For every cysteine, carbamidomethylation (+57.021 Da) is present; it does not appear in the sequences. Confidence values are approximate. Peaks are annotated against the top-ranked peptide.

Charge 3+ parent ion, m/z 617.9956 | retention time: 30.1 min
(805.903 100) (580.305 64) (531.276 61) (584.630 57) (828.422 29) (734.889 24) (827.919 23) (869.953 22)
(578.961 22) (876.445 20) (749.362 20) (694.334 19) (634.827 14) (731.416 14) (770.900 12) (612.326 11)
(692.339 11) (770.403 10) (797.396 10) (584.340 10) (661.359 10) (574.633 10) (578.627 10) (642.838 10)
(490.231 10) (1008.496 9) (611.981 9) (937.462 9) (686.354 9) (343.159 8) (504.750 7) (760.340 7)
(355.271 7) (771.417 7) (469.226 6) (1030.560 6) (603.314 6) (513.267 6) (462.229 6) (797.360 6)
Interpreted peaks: 531.276 = y5 | 694.334 = y6 | 937.462 = y8 | 469.226 = y8++ | 1008.496 = y9 | 504.750 = y9++ | 634.827 = y11++ | 692.339 = y12++ | 749.362 = y13++ | 805.903 = y14++ | 869.953 = y15++ | 580.305 = y15+++ | 355.271 = b3 | 584.340 = b5 | 731.416 = b6 | 1030.560 = b9 | 661.359 = b11++ | 513.267 = y5-H2O | 797.396 = y14-NH3++ | 612.326 = p-NH3+++ | 343.159 = internal-LND | 490.231 = internal-LNDF
Shortlist:
* IKLNDFIADKYPGTEK [confident]
Molecular formula: C85H134N20O26
Calculated monoisotopic mass: 1850.9778 Da
Share of listed intensity explained: 61%
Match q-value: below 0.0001
Order taken from the database: P12-K16

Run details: The biological material was derived from Flavobacterium sp. F52. The sample: strain: DSM2064 (UW101); material: whole cells; medium: minimal A medium with xyloglucan. The proteins had been digested by trypsin. Data acquired on Orbitrap Fusion.